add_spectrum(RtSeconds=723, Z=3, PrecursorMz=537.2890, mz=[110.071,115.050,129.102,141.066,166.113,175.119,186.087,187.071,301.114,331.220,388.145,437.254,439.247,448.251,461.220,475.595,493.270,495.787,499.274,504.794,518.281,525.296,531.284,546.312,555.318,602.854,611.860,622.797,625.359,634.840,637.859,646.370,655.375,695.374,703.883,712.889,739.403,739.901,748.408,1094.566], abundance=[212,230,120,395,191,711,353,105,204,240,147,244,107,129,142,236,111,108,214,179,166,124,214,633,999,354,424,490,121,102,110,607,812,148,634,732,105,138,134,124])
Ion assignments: 175.119 (y1 +R), 331.220 (y2 +R), 166.113 (y2++), 448.251 (y7++), 504.794 (y8++ +L), 555.318 (y9++ +T), 611.860 (y10++ +I), 655.375 (y11++ +S), 712.889 (y12++ +D), 475.595 (y12+++), 748.408 (y13++ +A), 499.274 (y13+++), 518.281 (y14+++ +G), 115.050 (b2 +GG), 186.087 (b3 +A), 301.114 (b4 +D), 388.145 (b5 +S), 439.247 (y7-H2O++), 495.787 (y8-H2O++), 546.312 (y9-H2O++), 602.854 (y10-H2O++), 646.370 (y11-H2O++), 703.883 (y12-H2O++), 739.403 (y13-H2O++), 739.901 (y13-NH3++), 531.284 (p-H2O+++), 187.071 (int. AD), 110.071 (imm(H))
Leading candidate: GGADSITLHVRGDRR, secure, 99%
PTMs: none | Molecular formula: C65H112N26O22 | Mass error: +0.4 ppm | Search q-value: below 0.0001 | Species: Akkermansia muciniphila

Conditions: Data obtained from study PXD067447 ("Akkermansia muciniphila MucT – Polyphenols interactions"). The sample analysed here came from Akkermansia muciniphila ATCC BAA-835. The sample: strain: MucT (ATCC BAA-835); material: cells; medium: basal medium; treatment: vehicle control; time: 21 h. Proteolysis was carried out with trypsin. The fragmentation method was HCD, and the measurements were made on Orbitrap Exploris 480.